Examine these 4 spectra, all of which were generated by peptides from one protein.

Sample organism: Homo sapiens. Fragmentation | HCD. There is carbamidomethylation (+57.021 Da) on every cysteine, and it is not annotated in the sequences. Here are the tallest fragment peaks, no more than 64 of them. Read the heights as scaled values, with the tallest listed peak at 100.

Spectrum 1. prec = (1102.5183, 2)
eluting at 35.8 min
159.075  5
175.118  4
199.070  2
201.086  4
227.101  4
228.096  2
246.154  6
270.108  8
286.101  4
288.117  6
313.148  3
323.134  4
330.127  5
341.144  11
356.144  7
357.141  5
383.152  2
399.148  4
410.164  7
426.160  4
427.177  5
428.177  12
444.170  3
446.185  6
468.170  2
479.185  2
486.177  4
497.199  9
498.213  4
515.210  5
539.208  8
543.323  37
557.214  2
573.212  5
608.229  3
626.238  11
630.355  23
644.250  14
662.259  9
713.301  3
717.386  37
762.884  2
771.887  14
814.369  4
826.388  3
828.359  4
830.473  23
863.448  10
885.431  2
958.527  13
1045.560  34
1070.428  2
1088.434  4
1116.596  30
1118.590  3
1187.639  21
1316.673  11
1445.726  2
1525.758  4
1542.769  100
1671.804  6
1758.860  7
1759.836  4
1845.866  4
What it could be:
  EASASSEPEEAASQLSSPSLAR 99%
Peaks accounted for: [(159.075, "internal-AS"), (175.118, "y1"), (201.086, "b2"), (227.101, "internal-EP"), (246.154, "y2"), (270.108, "b3-18"), (288.117, "b3"), (330.127, "internal-EEA"), (341.144, "b4-18"), (356.144, "internal-EPE"), (427.177, "internal-PEEA"), (428.177, "b5-18"), (446.185, "b5"), (498.213, "internal-PEEAA"), (515.210, "b6-18"), (543.323, "y5"), (630.355, "y6"), (644.250, "b7-18"), (662.259, "b7"), (717.386, "y7"), (762.884, "y15-18^2+"), (771.887, "y15^2+"), (830.473, "y8"), (958.527, "y9"), (1045.560, "y10"), (1070.428, "b11-18"), (1088.434, "b11"), (1116.596, "y11"), (1187.639, "y12"), (1316.673, "y13"), (1445.726, "y14"), (1542.769, "y15"), (1671.804, "y16"), (1758.860, "y17"), (1845.866, "y18")]

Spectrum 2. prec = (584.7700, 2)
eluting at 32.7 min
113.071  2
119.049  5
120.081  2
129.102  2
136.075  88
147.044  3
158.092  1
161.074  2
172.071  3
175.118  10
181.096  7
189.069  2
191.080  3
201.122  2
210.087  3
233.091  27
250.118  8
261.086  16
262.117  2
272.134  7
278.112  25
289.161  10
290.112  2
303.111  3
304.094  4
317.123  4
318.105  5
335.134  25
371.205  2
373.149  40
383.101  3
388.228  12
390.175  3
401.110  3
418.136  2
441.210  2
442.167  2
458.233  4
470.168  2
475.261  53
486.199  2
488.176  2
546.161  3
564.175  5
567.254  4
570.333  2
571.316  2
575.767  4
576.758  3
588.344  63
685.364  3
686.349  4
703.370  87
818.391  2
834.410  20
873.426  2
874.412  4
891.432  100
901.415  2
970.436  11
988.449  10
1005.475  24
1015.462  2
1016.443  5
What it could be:
  YNGMDLSVNR 99%
Peaks accounted for: [(136.075, "Y immonium"), (158.092, "y1-17"), (161.074, "internal-GM-28"), (172.071, "internal-NG"), (175.118, "y1"), (189.069, "internal-GM"), (201.122, "internal-LS"), (250.118, "a2"), (261.086, "b2-17"), (272.134, "y2-17"), (278.112, "b2"), (289.161, "y2"), (303.111, "internal-NGM"), (304.094, "internal-GMD"), (317.123, "b3-18"), (318.105, "b3-17"), (335.134, "b3"), (371.205, "y3-17"), (388.228, "y3"), (418.136, "internal-NGMD"), (458.233, "y4-17"), (475.261, "y4"), (564.175, "b5-17"), (570.333, "y5-18"), (571.316, "y5-17"), (575.767, "p-18^2+"), (588.344, "y5"), (685.364, "y6-18"), (686.349, "y6-17"), (703.370, "y6"), (834.410, "y7"), (873.426, "y8-18"), (874.412, "y8-17"), (891.432, "y8"), (988.449, "y9-17"), (1005.475, "y9")]

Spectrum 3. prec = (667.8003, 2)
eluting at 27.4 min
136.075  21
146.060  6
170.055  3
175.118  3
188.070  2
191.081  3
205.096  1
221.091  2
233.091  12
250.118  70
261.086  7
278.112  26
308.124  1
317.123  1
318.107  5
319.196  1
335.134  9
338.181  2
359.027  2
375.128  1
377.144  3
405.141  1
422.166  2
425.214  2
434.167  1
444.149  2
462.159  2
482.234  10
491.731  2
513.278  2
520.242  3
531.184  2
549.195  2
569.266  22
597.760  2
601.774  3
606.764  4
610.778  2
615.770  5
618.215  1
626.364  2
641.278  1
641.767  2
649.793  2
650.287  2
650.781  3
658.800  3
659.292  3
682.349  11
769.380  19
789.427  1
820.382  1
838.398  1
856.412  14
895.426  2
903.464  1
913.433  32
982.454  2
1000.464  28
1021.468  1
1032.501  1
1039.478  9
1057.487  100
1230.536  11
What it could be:
  NYGSGSSLSGSYR 99%
Peaks accounted for: [(136.075, "Y immonium"), (175.118, "y1"), (221.091, "internal-YG"), (250.118, "a2"), (261.086, "b2-17"), (278.112, "b2"), (308.124, "internal-YGS"), (317.123, "b3-18"), (318.107, "b3-17"), (335.134, "b3"), (338.181, "y2"), (405.141, "b4-17"), (422.166, "b4"), (425.214, "y3"), (462.159, "b5-17"), (482.234, "y4"), (491.731, "y10-18^2+"), (520.242, "y11-18^2+"), (549.195, "b6-17"), (569.266, "y5"), (601.774, "y12-18^2+"), (610.778, "y12^2+"), (658.800, "p-18^2+"), (659.292, "p-17^2+"), (682.349, "y6"), (769.380, "y7"), (838.398, "y8-18"), (856.412, "y8"), (895.426, "y9-18"), (913.433, "y9"), (982.454, "y10-18"), (1000.464, "y10"), (1039.478, "y11-18"), (1057.487, "y11")]

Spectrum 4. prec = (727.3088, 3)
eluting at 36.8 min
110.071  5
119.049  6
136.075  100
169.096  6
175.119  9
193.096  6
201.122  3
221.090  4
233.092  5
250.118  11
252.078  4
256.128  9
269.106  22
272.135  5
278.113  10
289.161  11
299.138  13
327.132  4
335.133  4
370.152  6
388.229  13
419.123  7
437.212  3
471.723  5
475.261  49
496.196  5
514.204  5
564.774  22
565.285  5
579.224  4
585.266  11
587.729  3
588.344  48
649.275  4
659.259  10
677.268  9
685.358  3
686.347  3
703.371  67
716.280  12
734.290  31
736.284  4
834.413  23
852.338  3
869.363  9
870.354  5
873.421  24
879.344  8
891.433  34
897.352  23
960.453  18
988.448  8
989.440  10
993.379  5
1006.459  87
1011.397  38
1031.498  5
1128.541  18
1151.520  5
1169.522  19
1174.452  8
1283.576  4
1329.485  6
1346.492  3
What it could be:
  MHTGSYGYNYN[Deamidated]GMDLSVNR 99%
Peaks accounted for: [(110.071, "H immonium"), (136.075, "Y immonium"), (175.119, "y1"), (193.096, "internal-YG-28"), (201.122, "internal-LS"), (221.090, "internal-YG"), (250.118, "internal-YN-28"), (269.106, "b2"), (272.135, "y2-17"), (278.113, "internal-YN"), (289.161, "y2"), (335.133, "internal-GYN"), (370.152, "b3"), (388.229, "y3"), (419.123, "internal-N[Deamidated]GMD"), (437.212, "y8-18^2+"), (475.261, "y4"), (496.196, "b5-18"), (514.204, "b5"), (579.224, "b10-17^2+"), (585.266, "y10^2+"), (587.729, "b10^2+"), (588.344, "y5"), (649.275, "a6"), (659.259, "b6-18"), (677.268, "b6"), (685.358, "y6-18"), (686.347, "y6-17"), (703.371, "y6"), (716.280, "b7-18"), (734.290, "b7"), (834.413, "y7"), (869.363, "a8"), (873.421, "y8-18"), (879.344, "b8-18"), (891.433, "y8"), (897.352, "b8"), (988.448, "y9-18"), (989.440, "y9-17"), (993.379, "b9-18"), (1006.459, "y9"), (1011.397, "b9"), (1151.520, "y10-18"), (1169.522, "y10"), (1174.452, "b10"), (1283.576, "y11"), (1329.485, "b12-17")]

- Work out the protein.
  Homeobox protein Hox-B5 (HOXB5, P09067).

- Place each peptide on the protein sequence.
  NYGSGSSLSGSYR (23-35), MHTGSYGYNYNGMDLSVNR (40-58), YNGMDLSVNR (49-58), EASASSEPEEAASQLSSPSLAR (135-156).

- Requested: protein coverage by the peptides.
  covered=54; length=269 residues; coverage=20%